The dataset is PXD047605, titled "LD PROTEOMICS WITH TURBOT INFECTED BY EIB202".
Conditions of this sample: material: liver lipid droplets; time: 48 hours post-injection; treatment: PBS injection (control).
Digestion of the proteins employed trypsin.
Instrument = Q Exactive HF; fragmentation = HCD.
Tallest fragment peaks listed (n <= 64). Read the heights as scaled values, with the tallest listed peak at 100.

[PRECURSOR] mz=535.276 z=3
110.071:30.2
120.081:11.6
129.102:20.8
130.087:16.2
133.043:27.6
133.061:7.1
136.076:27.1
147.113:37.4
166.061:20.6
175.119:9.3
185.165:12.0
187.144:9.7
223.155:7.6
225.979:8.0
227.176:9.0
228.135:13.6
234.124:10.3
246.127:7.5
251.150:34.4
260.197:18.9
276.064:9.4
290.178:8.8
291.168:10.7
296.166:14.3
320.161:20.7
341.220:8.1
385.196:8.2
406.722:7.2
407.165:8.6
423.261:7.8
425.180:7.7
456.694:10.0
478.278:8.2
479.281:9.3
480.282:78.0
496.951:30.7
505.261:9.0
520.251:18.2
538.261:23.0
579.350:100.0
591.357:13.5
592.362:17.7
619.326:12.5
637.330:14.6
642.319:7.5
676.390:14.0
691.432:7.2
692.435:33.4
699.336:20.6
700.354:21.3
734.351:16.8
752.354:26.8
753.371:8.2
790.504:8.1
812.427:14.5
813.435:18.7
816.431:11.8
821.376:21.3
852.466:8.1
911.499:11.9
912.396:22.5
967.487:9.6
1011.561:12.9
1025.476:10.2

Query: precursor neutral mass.
The neutral mass is 1602.806 Da, from (m/z − 1.00728) × 3.

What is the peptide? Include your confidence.
ETHGLVDC[Carbamidomethyl]LVGYIK (confident)

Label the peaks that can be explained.
imm H 110.071
y1-H2O 129.102
y1-NH3 130.087
imm C(cam) 133.043
imm Y 136.076
y1 147.113
y2 260.197
int DC[Carbamidomethyl] 276.064
y5++ 290.178
int VGY 320.161
b4-H2O 407.165
y3 423.261
b4 425.180
b8++ 456.694
y4 480.282
b5-H2O 520.251
b5 538.261
y5 579.350
b6-H2O 619.326
b6 637.330
y6 692.435
b7-H2O 734.351
b7 752.354
y7 852.466
b8 912.396
y8 967.487
b9 1025.476

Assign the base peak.
The signal at m/z 579.350 corresponds to y5, namely the last 5 residues (VGYIK), charge 1+.

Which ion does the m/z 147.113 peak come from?
The identity of the m/z 147.113 peak is y1: the last residue (K), charge 1+.

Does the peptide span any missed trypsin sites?
None.

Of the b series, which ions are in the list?
b4, b5, b6, b7, b8 and b9.